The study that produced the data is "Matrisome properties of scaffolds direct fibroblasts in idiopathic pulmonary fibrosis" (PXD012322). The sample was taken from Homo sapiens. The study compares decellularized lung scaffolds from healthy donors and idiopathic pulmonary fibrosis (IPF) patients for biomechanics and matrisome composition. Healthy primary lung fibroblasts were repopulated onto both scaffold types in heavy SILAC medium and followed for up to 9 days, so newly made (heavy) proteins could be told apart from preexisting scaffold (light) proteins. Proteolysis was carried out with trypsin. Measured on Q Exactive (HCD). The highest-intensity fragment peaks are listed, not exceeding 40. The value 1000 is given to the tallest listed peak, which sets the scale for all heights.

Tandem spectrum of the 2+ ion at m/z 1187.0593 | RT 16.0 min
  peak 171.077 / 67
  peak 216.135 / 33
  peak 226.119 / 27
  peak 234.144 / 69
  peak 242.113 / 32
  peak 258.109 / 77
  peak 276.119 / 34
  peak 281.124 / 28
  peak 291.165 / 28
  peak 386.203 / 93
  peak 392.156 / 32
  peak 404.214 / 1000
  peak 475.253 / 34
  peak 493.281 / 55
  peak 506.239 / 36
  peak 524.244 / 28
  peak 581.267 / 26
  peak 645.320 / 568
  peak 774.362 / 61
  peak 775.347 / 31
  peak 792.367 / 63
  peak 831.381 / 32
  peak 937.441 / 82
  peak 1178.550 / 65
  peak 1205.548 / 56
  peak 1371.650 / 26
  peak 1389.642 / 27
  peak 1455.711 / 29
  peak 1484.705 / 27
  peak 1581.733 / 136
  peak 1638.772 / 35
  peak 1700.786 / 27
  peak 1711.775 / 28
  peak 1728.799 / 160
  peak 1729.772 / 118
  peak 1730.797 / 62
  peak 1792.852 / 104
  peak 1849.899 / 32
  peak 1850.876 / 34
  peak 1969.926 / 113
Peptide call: unidentified
Neutral mass: 2372.104 Da